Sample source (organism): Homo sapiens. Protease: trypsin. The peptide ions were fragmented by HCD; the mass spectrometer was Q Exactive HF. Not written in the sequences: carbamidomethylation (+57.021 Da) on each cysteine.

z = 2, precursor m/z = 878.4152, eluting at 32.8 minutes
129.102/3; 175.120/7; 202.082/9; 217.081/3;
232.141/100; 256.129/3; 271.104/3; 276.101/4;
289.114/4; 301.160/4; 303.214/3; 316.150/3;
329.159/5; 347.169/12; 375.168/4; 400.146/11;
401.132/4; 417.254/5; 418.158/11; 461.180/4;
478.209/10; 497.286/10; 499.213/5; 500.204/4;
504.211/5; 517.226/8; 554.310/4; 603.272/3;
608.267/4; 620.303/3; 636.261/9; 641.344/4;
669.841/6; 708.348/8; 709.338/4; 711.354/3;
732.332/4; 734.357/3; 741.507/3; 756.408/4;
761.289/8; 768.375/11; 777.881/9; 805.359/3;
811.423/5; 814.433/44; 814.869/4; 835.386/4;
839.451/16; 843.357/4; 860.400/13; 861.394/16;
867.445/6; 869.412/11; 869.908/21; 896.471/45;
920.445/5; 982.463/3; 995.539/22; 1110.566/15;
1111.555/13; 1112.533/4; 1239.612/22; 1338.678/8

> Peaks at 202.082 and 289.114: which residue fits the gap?
Observed 87.032, residue mass 87.032, matched to serine (S).

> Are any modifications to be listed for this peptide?
None.

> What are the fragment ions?
y2 +RK (303.214); y3 +N (417.254); y4 +H (554.310); y5 +S (641.344); y7 +PT (839.451); y8 +G (896.471); y9 +V (995.539); y10 +D (1110.566); y11 +E (1239.612); y11²⁺ (620.303); y12 +V (1338.678); y12²⁺ (669.841); y13²⁺ +E (734.357); y14²⁺ +S (777.881); b2 +SN (202.082); b3 +S (289.114); b4 +E (418.158); b5 +V (517.226); b7 +ED (761.289); b15²⁺ (805.359); y1-H2O (129.102); b3-H2O (271.104); b4-H2O (400.146); b4-NH3 (401.132); b5-H2O (499.213); b5-NH3 (500.204); precursor-H2O²⁺ (869.412); precursor-NH3²⁺ (869.908); internal SE (217.081); internal GPT (256.129); internal SEV (316.150)

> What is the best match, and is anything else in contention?
SNSEVEDVGPTSHNRK
Confidence: 0.99

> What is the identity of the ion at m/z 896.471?
That peak, m/z 896.471, is y8: the last 8 residues (GPTSHNRK), charge 1+.

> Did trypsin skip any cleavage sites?
Cleavage did not occur after R15; the total is 1.

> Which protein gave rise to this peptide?
Probable ATP-dependent RNA helicase DDX10 (DDX10, Q13206), residues 829 to 844.

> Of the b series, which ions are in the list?
b2, b3, b4, b5, b7 and b15.